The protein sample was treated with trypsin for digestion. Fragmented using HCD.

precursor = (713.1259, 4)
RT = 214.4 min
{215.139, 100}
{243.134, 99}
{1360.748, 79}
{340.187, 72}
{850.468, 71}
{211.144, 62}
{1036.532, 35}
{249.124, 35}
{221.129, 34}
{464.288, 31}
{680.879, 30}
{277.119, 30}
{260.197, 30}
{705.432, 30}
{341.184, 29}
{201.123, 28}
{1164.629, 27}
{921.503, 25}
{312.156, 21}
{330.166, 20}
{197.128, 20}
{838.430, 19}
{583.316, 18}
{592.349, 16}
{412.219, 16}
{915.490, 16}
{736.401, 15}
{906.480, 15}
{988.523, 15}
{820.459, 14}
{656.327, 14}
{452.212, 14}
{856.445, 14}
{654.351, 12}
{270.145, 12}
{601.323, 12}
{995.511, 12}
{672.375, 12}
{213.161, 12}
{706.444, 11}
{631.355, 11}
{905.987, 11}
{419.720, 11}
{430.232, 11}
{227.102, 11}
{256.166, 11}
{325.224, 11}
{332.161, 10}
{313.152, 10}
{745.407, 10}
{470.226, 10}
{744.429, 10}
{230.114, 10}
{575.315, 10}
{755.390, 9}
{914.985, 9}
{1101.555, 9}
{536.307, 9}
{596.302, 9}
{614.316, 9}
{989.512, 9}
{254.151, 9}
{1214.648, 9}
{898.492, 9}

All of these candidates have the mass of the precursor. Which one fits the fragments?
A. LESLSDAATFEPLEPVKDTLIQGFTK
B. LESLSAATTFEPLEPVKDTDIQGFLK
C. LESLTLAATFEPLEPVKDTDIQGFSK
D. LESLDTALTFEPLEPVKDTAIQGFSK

Choice B, LESLSAATTFEPLEPVKDTDIQGFLK. In terms of matched b and y ions, the counts are 2 for A, 17 for B, 3 for C and 3 for D.

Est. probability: 99%
Assignments: 197.128 PV internal; 201.123 SL internal; 211.144 PL internal; 215.139 a2; 221.129 TF-CO internal; 227.102 EP internal; 230.114 SAA internal; 243.134 b2; 249.124 TF internal; 260.197 y2; 277.119 FE internal; 312.156 b3-H2O; 325.224 PVK internal; 330.166 b3; 340.187 EPL internal; 464.288 y4; 536.307 PLEPV internal; 575.315 y5-NH3; 583.316 b6-H2O; 592.349 y5; 601.323 b6; 654.351 b7-H2O; 656.327 PVKDTD internal; 680.879 y12 2+; 705.432 y6; 736.401 y13-H2O 2+; 745.407 y13 2+; 755.390 b8-H2O; 820.459 y7; 850.468 y15 2+; 856.445 b9-H2O; 905.987 y16-H2O 2+; 906.480 y16-NH3 2+; 914.985 y16 2+; 915.490 y16 2+ isotope; 921.503 y8; 988.523 y17 2+; 1036.532 y9; 1164.629 y10; 1360.748 y12